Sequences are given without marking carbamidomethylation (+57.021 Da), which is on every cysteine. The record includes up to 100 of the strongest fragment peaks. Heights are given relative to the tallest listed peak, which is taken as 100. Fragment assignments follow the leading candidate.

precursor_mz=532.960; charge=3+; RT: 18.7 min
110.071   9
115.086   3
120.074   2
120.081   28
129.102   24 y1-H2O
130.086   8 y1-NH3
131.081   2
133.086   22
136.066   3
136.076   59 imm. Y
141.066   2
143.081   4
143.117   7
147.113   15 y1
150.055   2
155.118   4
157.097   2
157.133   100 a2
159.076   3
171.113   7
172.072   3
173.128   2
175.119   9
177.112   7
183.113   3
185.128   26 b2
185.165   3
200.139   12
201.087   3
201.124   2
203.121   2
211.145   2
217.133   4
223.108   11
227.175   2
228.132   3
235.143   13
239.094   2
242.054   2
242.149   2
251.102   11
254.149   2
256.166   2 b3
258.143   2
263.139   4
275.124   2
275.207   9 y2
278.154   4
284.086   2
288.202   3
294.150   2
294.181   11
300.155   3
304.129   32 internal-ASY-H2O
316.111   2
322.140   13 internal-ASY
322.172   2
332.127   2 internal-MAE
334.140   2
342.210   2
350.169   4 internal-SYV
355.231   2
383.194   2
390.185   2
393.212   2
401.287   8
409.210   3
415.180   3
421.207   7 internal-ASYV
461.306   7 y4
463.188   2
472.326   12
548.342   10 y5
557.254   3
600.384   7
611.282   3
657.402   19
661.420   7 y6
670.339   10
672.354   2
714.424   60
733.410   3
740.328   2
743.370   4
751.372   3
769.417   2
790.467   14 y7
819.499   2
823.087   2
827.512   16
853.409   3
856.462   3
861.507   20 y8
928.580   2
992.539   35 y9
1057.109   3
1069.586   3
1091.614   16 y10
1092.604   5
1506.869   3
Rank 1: AIASYVMAEISSVKK (confidence 50%); alternatively AIASYVMAELSSVKK (confidence 50%)
I/L variants: identical fragment masses.
Measured neutral mass: 1595.858 Da

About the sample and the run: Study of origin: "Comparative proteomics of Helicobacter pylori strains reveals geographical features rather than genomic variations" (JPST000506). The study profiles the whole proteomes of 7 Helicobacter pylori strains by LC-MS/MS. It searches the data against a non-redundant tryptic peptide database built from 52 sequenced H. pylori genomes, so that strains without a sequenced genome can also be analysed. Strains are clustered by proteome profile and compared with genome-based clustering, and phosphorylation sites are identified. The sample: organism: Helicobacter pylori. The sample was digested using trypsin.